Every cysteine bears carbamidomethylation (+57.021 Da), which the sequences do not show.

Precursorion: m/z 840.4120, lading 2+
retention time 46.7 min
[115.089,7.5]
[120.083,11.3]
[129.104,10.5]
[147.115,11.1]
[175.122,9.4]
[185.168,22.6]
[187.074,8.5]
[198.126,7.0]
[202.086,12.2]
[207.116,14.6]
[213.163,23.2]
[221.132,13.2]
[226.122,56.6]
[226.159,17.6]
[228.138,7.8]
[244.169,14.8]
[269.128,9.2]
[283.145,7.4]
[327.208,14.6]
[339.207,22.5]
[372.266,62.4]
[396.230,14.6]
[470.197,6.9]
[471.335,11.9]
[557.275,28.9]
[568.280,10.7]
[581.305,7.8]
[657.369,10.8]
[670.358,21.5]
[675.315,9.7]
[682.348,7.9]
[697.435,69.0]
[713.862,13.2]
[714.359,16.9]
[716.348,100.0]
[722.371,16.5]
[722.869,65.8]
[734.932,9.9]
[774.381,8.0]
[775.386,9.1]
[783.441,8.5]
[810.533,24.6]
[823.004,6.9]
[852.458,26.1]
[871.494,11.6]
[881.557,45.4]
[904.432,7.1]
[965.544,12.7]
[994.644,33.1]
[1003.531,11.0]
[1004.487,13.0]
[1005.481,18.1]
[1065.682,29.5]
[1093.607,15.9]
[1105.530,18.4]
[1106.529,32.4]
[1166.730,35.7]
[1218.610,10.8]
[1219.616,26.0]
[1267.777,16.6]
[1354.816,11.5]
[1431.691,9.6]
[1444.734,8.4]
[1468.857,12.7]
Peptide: FTPGNCYGLIGAN(-nh3)GAGK [unlikely]
Fragment matches: 147.115 is y1; 557.275 is y7; 670.358 is y8; 783.441 is y9; 1003.531 is y11; 1431.691 is y15; 716.348 is y15(2+); 129.104 is y1-H2O; 1105.530 is b10-H2O; 221.132 is a2; 120.083 is immonium F

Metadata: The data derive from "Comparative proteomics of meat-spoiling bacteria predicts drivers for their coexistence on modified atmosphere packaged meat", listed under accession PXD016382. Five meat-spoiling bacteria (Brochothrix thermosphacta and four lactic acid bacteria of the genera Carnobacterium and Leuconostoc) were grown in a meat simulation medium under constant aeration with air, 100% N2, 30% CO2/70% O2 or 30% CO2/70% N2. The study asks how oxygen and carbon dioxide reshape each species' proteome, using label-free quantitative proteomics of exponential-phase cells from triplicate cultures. Experimental condition: material: bacterial cells; medium: meat simulation medium; time: exponential growth phase. Protease used: trypsin. Mass spectrometer: Q Exactive HF-X. Fragmentation method: HCD.